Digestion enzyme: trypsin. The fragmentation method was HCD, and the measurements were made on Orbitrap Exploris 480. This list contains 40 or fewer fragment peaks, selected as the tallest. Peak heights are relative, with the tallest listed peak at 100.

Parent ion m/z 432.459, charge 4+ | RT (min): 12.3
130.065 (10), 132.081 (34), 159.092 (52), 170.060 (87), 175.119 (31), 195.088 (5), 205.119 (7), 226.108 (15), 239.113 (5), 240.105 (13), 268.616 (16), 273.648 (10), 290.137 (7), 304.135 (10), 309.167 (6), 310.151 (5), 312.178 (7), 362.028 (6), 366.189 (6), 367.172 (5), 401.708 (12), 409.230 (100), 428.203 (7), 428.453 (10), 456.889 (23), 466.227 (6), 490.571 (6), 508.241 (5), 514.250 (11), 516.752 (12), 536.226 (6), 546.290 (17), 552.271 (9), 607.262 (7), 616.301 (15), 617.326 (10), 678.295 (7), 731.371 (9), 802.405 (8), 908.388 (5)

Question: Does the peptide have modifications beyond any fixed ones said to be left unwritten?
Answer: No, none.

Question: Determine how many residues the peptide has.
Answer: The peptide has 16 residues.

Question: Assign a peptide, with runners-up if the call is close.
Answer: WATHGAATEANAHPHR [firm]

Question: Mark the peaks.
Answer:
- 159.092: immonium W
- 175.119: y1+
- 195.088: internal HG
- 205.119: y3++
- 239.113: internal TH
- 273.648: y4++
- 309.167: y5++
- 310.151: internal ATH
- 312.178: y2+
- 366.189: y6++
- 367.172: internal ATHG
- 401.708: y7++
- 409.230: y3+
- 428.203: precursor-NH3++++
- 428.453: precursor-NH3++++ 13C
- 456.889: y13+++
- 466.227: y8++
- 490.571: y14+++
- 508.241: y9-NH3++
- 514.250: y15+++
- 516.752: y9++
- 546.290: y4+
- 552.271: y10++
- 616.301: y12++
- 617.326: y5+
- 731.371: y6+
- 802.405: y7+